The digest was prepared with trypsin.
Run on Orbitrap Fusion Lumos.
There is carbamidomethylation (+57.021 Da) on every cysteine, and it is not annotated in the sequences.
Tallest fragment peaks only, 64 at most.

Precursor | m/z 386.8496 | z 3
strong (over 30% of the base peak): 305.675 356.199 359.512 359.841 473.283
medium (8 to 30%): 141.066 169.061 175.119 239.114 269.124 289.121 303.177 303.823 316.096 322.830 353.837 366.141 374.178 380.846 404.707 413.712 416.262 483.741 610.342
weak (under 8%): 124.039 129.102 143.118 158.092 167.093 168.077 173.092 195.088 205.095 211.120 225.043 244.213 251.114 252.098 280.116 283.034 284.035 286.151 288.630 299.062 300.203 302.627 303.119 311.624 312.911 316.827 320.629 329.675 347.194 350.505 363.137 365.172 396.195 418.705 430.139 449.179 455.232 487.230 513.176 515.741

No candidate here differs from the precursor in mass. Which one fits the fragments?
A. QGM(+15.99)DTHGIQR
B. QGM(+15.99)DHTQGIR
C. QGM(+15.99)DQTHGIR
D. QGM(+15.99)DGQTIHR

Pick A, QGM(+15.99)DTHGIQR.

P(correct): 99%
Fragment ions:
* 158.092 = a(2)
* 167.093 = int HG-CO
* 168.077 = b(2)-H2O
* 169.061 = b(2)-NH3
* 175.119 = y(1)
* 195.088 = int HG
* 211.120 = int TH-CO
* 239.114 = int TH
* 269.124 = b(3)-CH4SO
* 286.151 = y(2)-NH3
* 303.177 = y(2)
* 305.675 = y(5)^2
* 316.096 = b(3)-NH3
* 347.194 = y(6)-H2O^2
* 356.199 = y(6)^2
* 363.137 = b(7)-H2O^2
* 380.846 = precursor-H2O^3
* 404.707 = y(7)-H2O^2
* 413.712 = y(7)^2
* 416.262 = y(3)
* 430.139 = b(4)-H2O
* 455.232 = y(8)-CH4SO^2
* 473.283 = y(4)
* 483.741 = y(9)-CH4SO^2
* 487.230 = y(8)^2
* 515.741 = y(9)^2
* 610.342 = y(5)